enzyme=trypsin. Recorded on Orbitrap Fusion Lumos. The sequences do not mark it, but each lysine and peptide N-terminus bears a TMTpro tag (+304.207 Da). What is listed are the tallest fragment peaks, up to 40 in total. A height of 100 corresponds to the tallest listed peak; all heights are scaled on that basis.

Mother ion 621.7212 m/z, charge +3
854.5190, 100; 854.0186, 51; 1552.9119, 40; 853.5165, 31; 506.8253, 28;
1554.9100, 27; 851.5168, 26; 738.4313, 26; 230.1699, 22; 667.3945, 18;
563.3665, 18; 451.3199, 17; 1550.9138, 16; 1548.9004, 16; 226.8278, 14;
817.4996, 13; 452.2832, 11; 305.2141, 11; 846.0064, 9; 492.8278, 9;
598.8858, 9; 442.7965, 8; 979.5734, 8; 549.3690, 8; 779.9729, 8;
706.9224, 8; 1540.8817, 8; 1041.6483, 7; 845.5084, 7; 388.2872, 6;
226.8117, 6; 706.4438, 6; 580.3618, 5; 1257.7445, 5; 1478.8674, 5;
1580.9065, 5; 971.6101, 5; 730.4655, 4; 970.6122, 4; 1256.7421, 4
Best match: FKQIASEK, probability 99%
Modified residues: only the fixed ones | Formula: C67[13C]21H146N14[15N]6O22 | Theoretical neutral mass: 1862.1447 Da | Precursor error: -1.6 ppm | Explained intensity: 32% | Backbone bonds with an ion: 7 of 7
Assignments:
- 305.21: tag ion
- 442.80: b2++
- 451.32: y1+
- 452.28: b1+
- 506.83: b3++
- 563.37: b4++
- 580.36: y2+
- 598.89: b5++
- 667.39: y3+
- 706.44: y7++
- 706.92: b7++
- 738.43: y4+
- 851.52: y5+
- 979.57: y6+